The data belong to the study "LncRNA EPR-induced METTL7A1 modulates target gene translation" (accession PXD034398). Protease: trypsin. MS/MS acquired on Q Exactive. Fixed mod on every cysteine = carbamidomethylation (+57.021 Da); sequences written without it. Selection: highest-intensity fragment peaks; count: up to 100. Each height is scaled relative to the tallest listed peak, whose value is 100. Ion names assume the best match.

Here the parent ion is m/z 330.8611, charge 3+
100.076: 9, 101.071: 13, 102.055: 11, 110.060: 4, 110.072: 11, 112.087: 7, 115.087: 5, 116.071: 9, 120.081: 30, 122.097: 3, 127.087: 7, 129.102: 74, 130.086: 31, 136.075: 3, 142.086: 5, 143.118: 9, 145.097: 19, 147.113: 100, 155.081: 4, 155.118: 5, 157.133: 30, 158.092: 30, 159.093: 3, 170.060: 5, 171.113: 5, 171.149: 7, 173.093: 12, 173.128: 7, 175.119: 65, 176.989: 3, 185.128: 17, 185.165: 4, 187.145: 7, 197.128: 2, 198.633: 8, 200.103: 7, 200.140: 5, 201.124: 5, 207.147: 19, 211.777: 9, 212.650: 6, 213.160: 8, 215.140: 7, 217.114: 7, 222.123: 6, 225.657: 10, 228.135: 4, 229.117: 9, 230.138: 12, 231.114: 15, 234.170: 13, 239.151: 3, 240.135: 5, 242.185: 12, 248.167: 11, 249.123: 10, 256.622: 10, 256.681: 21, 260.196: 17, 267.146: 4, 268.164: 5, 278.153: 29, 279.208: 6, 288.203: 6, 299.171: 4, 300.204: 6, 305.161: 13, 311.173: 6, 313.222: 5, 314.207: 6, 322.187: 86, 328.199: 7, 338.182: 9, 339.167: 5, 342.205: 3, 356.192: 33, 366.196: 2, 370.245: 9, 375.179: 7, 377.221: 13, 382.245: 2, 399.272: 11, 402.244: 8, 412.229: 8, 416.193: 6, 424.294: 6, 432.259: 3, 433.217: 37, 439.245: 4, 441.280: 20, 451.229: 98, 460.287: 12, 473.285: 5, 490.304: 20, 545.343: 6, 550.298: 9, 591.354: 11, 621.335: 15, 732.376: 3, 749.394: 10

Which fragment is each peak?
175.119 = y1, 322.187 = y2, 451.229 = y3, 550.298 = y4, 621.335 = y5, 311.173 = y5^2, 749.394 = y6, 439.245 = y7^2, 242.185 = b2, 370.245 = b3, 441.280 = b4, 158.092 = y1-NH3, 305.161 = y2-NH3, 433.217 = y3-H2O, 217.114 = y3-H2O^2, 366.196 = y6-H2O^2, 299.171 = int(QAV), 328.199 = int(KQA), 101.071 = Imm-Q, 102.055 = Imm-E, 112.087 = Imm-R-NH3, 120.081 = Imm-F

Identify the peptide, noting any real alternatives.
1) LKQAVEFR: confident

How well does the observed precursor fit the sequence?
The deviation from the calculated m/z of 330.8625 is -4.4 ppm.

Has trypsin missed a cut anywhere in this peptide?
1, namely after K2.